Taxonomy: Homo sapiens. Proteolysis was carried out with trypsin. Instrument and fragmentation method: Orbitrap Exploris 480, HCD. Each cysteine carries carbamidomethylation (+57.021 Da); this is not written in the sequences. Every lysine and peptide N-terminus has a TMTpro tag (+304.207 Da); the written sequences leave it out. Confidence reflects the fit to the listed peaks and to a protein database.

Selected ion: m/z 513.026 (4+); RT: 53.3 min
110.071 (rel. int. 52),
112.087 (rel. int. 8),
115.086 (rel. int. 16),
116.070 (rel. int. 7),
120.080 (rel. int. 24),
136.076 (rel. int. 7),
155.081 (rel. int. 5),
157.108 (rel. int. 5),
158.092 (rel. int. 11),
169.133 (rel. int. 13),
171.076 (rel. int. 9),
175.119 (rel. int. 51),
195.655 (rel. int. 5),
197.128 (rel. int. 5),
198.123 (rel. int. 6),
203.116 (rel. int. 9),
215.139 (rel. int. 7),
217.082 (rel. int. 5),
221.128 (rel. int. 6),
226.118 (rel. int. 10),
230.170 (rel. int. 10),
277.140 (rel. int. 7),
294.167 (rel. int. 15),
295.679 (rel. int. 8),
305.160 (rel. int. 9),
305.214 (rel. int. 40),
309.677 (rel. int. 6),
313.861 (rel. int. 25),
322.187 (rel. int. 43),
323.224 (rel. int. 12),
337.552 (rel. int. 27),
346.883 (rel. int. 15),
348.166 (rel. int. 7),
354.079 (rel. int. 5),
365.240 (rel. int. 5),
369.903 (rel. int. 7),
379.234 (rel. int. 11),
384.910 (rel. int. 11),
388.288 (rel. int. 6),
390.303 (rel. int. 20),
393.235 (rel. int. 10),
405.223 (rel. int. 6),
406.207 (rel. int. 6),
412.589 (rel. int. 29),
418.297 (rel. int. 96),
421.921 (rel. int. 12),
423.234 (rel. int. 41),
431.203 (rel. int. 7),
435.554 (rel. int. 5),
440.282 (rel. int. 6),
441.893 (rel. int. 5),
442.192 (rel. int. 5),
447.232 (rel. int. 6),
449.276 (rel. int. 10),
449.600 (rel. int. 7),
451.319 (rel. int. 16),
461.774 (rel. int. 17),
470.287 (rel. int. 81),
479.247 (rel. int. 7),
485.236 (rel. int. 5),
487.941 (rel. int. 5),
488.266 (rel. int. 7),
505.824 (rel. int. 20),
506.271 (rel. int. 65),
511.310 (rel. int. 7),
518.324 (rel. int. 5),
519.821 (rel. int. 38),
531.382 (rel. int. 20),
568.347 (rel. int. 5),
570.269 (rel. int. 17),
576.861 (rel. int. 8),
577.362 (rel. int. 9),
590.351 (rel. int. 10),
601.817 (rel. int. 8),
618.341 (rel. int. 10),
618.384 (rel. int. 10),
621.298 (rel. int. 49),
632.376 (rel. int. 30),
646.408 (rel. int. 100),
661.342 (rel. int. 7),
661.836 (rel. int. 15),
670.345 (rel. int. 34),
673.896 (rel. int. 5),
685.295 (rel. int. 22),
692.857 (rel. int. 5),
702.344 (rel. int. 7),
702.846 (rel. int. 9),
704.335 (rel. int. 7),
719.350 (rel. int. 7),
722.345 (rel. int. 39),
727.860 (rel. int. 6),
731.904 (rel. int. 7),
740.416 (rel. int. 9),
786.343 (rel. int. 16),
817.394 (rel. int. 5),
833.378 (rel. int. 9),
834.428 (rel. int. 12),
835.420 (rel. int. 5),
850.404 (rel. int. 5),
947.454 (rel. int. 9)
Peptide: LLDHRVPQTDM(+15.99)TFR
Estimated confidence: 0.99
PTMs: oxidation on M11; Intensity explained: 72%; Backbone bonds with an ion: 12 of 13; Taxon: Homo sapiens; Precursor neutral mass: 2048.075 Da; Residues whose order the peaks leave open: H4-R5
Fragment matches:
175.119 y1
322.187 y2
423.234 y3
570.269 y4
685.295 y5
786.343 y6
702.344 y11^2
418.297 b1
531.382 b2
646.408 b3
470.287 b5^2
313.861 b5^3
519.821 b6^2
346.883 b6^3
568.347 b7^2
379.234 b7^3
632.376 b8^2
421.921 b8^3
740.416 b10^2
157.108 y1-H2O
158.092 y1-NH3
305.160 y2-NH3
405.223 y3-H2O
406.207 y3-NH3
203.116 y3-H2O^2
506.271 y4-CH4SO
621.298 y5-CH4SO
722.345 y6-CH4SO
850.404 y7-CH4SO
947.454 y8-CH4SO
670.345 y11-CH4SO^2
461.774 b5-NH3^2
511.310 b6-NH3^2
673.896 b9-H2O^2
731.904 b10-NH3^2
390.303 a1
169.133 int. VP-CO
197.128 int. VP
198.123 int. PQ-CO
217.082 int. TD
226.118 int. PQ
294.167 int. HR
393.235 int. HRV
442.192 int. PQTD
110.071 immonium H
112.087 immonium R-NH3
120.080 immonium F
305.214 intact tag
702.846 y11^2 M+1